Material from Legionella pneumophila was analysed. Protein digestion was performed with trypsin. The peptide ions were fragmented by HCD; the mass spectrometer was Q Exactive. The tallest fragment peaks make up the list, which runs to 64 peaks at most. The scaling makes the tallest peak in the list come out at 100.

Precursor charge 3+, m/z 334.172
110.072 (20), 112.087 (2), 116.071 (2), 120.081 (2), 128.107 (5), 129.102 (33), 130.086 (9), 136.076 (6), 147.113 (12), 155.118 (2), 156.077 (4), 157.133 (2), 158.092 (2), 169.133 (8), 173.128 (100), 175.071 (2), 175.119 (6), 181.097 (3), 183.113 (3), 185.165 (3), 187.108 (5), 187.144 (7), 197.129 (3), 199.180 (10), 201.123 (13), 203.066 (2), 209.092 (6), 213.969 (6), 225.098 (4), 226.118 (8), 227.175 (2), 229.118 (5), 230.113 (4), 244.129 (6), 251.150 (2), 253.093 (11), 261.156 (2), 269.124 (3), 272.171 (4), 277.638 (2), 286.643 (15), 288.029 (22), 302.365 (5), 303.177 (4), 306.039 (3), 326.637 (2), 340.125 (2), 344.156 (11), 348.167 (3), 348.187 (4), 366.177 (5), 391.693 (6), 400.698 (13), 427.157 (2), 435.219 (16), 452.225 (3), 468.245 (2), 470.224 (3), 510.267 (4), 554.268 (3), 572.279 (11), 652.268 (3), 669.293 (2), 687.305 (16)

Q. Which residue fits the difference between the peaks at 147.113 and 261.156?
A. Observed difference: 114.043. Matching residue: asparagine (N). Residue mass: 114.043.

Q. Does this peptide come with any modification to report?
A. Modifications to report: none.

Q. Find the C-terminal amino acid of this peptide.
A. Lysine [K].

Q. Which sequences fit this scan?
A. SLIDHSSNK
Conf.: 0.99

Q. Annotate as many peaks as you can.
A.
- immonium H, 110.07
- y(1)-H2O, 129.10
- y(1)-NH3, 130.09
- y(1), 147.11
- a(2), 173.13
- internal SS, 175.07
- b(2)-H2O, 183.11
- internal LI-CO, 199.18
- b(2), 201.12
- internal HS, 225.10
- internal LI, 227.18
- internal ID, 229.12
- y(2)-NH3, 244.13
- internal DH, 253.09
- y(2), 261.16
- y(5)-H2O 2+, 277.64
- y(5) 2+, 286.64
- internal DHS, 340.13
- y(6) 2+, 344.16
- y(3), 348.19
- internal IDH, 366.18
- y(7)-H2O 2+, 391.69
- y(7) 2+, 400.70
- internal DHSS, 427.16
- y(4), 435.22
- y(5)-H2O, 554.27
- y(5), 572.28
- y(6)-H2O, 669.29
- y(6), 687.31